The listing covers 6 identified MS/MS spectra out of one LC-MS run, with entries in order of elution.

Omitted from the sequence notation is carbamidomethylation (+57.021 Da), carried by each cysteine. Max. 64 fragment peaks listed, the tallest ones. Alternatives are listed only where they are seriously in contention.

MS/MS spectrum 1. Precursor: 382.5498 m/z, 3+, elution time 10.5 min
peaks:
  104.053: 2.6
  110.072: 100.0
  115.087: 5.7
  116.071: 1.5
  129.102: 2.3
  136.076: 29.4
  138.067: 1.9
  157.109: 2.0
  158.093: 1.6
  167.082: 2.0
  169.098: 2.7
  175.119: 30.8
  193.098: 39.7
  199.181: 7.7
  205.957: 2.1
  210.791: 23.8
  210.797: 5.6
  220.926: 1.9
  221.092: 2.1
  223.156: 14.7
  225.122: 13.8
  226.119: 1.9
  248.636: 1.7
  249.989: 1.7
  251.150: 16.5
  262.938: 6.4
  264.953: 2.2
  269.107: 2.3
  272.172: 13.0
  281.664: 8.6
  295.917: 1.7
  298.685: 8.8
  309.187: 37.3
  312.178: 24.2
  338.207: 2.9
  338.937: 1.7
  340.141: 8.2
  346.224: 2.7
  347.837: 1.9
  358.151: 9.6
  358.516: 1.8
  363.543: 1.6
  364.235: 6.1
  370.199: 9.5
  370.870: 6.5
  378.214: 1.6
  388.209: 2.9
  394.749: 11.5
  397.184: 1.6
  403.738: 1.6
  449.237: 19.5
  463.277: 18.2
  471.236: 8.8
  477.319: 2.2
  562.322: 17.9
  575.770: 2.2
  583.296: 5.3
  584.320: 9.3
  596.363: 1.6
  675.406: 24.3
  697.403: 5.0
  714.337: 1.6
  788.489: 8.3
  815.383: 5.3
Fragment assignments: 175.119 (y1 +R) | 312.178 (y2 +H) | 449.237 (y3 +H) | 225.122 (y3^2) | 562.322 (y4 +L) | 281.664 (y4^2) | 675.406 (y5 +I) | 338.207 (y5^2) | 788.489 (y6 +L) | 394.749 (y6^2) | 463.277 (y7^2 +H) | 309.187 (y7^3) | 363.543 (y8^3 +Y) | 221.092 (b2 +GY) | 358.151 (b3 +H) | 471.236 (b4 +L) | 584.320 (b5 +I) | 697.403 (b6 +L) | 157.109 (y1-18) | 158.093 (y1-17) | 340.141 (b3-18) | 193.098 (a2) | 223.156 (internal HL-28) | 251.150 (internal HL) | 364.235 (internal HLI) | 388.209 (internal LHH) | 477.319 (internal HLIL) | 110.072 (immonium H) | 136.076 (immonium Y)
Leading candidate: GYHLILHHR 99%
Error: +1.9 ppm

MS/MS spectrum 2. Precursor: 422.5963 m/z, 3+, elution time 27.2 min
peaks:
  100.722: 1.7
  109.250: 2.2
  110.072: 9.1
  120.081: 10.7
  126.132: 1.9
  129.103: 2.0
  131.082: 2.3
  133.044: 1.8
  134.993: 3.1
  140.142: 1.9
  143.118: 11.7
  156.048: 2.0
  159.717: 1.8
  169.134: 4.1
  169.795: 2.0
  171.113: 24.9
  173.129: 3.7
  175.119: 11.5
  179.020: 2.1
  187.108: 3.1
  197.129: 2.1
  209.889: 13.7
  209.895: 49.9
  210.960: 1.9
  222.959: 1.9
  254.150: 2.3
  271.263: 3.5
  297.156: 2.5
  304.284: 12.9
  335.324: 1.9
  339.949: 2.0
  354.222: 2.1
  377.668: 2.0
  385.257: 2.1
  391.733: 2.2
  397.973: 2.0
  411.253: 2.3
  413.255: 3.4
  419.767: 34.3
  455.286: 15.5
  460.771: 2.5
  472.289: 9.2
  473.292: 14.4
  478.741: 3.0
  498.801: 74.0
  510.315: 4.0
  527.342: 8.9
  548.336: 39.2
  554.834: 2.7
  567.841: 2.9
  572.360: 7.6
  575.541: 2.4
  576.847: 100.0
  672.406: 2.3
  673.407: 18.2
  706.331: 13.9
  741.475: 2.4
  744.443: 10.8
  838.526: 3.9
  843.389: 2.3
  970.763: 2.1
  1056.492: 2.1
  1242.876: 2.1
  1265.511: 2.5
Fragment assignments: 175.119 (y1 +R) | 527.342 (y4 +PVR) | 741.475 (y6 +TI) | 838.526 (y7 +P) | 419.767 (y7^2) | 455.286 (y8^2 +A) | 498.801 (y9^2 +S) | 548.336 (y10^2 +V) | 576.847 (y11^2 +G) | 171.113 (b2 +LG) | 510.315 (y4-17) | 411.253 (y7-17^2) | 567.841 (y11-18^2) | 143.118 (a2) | 169.134 (internal PV-28) | 187.108 (internal VS) | 197.129 (internal PV)
Leading candidate: LGVSAPTIPVRR 99%
Error: +4.4 ppm

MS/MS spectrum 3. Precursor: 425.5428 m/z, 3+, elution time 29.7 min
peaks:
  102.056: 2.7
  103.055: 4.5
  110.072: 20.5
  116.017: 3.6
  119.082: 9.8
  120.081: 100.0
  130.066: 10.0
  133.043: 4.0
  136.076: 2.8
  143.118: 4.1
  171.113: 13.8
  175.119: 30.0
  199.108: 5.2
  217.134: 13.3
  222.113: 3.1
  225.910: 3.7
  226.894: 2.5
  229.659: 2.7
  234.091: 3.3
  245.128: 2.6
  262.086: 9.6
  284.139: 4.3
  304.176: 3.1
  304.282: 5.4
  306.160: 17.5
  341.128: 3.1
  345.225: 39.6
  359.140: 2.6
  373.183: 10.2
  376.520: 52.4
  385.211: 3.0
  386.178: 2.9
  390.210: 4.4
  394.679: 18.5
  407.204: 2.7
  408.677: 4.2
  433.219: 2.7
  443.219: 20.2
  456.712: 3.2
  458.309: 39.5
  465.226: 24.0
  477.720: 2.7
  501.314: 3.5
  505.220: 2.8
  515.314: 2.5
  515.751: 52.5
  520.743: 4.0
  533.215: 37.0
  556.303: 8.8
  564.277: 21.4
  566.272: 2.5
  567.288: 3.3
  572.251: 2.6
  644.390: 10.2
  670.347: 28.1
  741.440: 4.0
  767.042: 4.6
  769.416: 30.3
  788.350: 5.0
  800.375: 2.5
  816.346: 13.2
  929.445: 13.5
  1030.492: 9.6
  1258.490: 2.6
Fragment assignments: 175.119 (y1 +R) | 306.160 (y2 +M) | 443.219 (y3 +H) | 222.113 (y3^2) | 556.303 (y4 +L) | 670.347 (y5 +N) | 769.416 (y6 +V) | 385.211 (y6^2) | 929.445 (y7 +C) | 465.226 (y7^2) | 1030.492 (y8 +T) | 515.751 (y8^2) | 564.277 (y9^2 +P) | 376.520 (y9^3) | 245.128 (b2 +FP) | 456.712 (y7-17^2) | 217.134 (a2) | 171.113 (internal PT-28) | 199.108 (internal PT) | 234.091 (internal TC-28) | 262.086 (internal TC) | 341.128 (internal PTC-18) | 359.140 (internal PTC) | 572.251 (internal PTCVN) | 110.072 (immonium H) | 120.081 (immonium F) | 133.043 (immonium C(cam))
Leading candidate: FPTCVNLHMR 99%
Error: +0.5 ppm

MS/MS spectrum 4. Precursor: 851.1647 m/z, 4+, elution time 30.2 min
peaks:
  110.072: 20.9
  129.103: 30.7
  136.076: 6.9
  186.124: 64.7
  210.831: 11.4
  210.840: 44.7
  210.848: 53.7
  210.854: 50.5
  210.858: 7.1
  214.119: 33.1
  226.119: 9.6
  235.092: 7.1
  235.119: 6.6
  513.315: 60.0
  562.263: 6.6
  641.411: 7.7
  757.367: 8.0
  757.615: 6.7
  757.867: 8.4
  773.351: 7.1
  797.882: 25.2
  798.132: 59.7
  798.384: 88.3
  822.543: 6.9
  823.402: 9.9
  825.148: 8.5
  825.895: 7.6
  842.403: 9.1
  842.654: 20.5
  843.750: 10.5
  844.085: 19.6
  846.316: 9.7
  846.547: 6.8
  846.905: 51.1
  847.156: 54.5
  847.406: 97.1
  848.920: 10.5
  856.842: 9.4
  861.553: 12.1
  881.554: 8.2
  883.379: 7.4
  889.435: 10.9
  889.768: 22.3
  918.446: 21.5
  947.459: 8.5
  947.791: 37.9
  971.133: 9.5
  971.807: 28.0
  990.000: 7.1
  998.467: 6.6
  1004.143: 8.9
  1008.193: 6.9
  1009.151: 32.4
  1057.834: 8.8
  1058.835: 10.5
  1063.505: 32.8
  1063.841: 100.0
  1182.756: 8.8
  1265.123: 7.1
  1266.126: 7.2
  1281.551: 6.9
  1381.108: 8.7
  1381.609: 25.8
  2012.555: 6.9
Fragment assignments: 513.315 (y5) | 641.411 (y6 +K) | 990.000 (y18^2) | 1265.123 (y24^2) | 843.750 (y24^3) | 889.435 (y25^3 +H) | 918.446 (y26^3 +S) | 947.459 (y27^3 +S) | 971.133 (y28^3 +A) | 1009.151 (y29^3 +N) | 1063.505 (y30^3 +Y) | 797.882 (y30^4) | 214.119 (b2 +NV) | 562.263 (b5 +YNA) | 883.379 (b25^3) | 1381.108 (b26^2 +L) | 186.124 (a2) | 846.905 (prec-17^4) | 110.072 (immonium H) | 136.076 (immonium Y) | 798.132 (y30^4 13C) | 798.384 (y30^4 13C2) | 844.085 (y24^3 13C) | 847.156 (prec-17^4 13C) | 847.406 (prec-17^4 13C2) | 889.768 (y25^3 13C) | 1063.841 (y30^3 13C) | 1381.609 (b26^2 13C)
Leading candidate: NVYNASSHSTSGFASTFREDNSSNSLKPGLAR 90%
Error: +7.8 ppm

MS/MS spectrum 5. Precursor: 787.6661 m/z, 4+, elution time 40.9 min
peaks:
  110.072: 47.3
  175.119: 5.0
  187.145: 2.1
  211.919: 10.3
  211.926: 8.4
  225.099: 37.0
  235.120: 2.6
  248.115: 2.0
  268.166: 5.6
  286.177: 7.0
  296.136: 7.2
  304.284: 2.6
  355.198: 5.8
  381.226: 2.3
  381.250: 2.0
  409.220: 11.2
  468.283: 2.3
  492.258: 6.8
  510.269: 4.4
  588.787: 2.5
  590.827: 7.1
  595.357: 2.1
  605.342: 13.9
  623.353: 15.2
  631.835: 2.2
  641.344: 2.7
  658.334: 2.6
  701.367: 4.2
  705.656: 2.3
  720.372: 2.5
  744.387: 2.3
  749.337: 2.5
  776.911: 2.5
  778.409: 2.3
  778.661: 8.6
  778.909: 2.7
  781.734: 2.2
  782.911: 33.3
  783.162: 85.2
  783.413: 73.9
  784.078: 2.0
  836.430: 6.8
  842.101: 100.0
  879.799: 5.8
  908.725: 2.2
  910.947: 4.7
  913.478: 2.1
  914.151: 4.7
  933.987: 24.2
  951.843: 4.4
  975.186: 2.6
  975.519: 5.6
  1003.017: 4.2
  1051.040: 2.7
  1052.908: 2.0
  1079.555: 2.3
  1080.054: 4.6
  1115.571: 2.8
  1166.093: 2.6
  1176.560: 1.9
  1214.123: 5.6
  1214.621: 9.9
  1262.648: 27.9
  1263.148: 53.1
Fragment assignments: 175.119 (y1 +R) | 590.827 (y10^2) | 933.987 (y16^2) | 1051.040 (y18^2 +PH) | 1079.555 (y19^2 +G) | 1214.123 (y22^2 +PTA) | 1262.648 (y23^2 +P) | 842.101 (y23^3) | 879.799 (y24^3 +I) | 225.099 (b2 +HS) | 296.136 (b3 +A) | 409.220 (b4 +L) | 510.269 (b5 +T) | 623.353 (b6 +I) | 492.258 (b5-18) | 605.342 (b6-18) | 631.835 (b13-18^2) | 1166.093 (b23-17^2) | 1214.621 (b24-17^2) | 381.226 (a4) | 595.357 (a6) | 782.911 (prec-18^4) | 783.162 (prec-17^4) | 235.120 (internal PH) | 268.166 (internal PGL) | 286.177 (internal ALT) | 110.072 (immonium H) | 783.413 (prec-17^4 13C) | 1080.054 (y19^2 13C) | 1263.148 (y23^2 13C)
Leading candidate: HSALTIPPTAGPHPFASFHPGLNPLERER picked at isotope +1 90%

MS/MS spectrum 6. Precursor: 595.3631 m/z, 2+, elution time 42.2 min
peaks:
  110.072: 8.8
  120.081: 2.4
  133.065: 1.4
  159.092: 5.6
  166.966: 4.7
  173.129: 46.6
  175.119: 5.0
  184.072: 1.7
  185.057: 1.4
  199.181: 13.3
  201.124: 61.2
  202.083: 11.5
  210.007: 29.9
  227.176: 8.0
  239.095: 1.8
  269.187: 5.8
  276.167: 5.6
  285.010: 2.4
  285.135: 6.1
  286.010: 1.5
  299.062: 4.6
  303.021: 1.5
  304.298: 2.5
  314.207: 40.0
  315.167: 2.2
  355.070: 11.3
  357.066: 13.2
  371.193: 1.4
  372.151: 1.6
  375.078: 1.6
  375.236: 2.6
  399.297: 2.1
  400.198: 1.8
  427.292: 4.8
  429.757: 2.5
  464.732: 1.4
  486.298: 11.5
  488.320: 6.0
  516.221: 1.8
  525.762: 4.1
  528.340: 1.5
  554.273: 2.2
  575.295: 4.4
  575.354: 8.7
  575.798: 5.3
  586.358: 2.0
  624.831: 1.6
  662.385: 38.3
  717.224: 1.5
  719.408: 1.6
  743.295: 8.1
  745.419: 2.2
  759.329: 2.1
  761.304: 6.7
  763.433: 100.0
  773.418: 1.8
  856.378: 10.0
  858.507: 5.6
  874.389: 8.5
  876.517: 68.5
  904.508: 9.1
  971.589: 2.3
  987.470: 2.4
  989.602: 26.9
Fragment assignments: 175.119 (y1 +R) | 276.167 (y2 +T) | 375.236 (y3 +V) | 488.320 (y4 +L) | 575.354 (y5 +S) | 662.385 (y6 +S) | 763.433 (y7 +T) | 876.517 (y8 +L) | 989.602 (y9 +L) | 201.124 (b2 +SL) | 314.207 (b3 +L) | 427.292 (b4 +L) | 528.340 (b5 +T) | 745.419 (y7-18) | 858.507 (y8-18) | 429.757 (y8-18^2) | 971.589 (y9-18) | 486.298 (y9-18^2) | 173.129 (a2) | 399.297 (a4) | 586.358 (prec-18^2) | 199.181 (internal LL-28) | 227.176 (internal LL)
Leading candidate: SLLLTSSLVTR 99%
Error: +3.2 ppm

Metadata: The sample was obtained from Homo sapiens. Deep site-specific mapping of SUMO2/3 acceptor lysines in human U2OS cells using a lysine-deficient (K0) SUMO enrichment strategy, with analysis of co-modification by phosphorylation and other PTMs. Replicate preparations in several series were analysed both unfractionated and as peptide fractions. Sample details: strain: U2OS; material: cells; method: Q Exactive HF; fraction: F6. Cleaved with trypsin. The fragmentation method was HCD.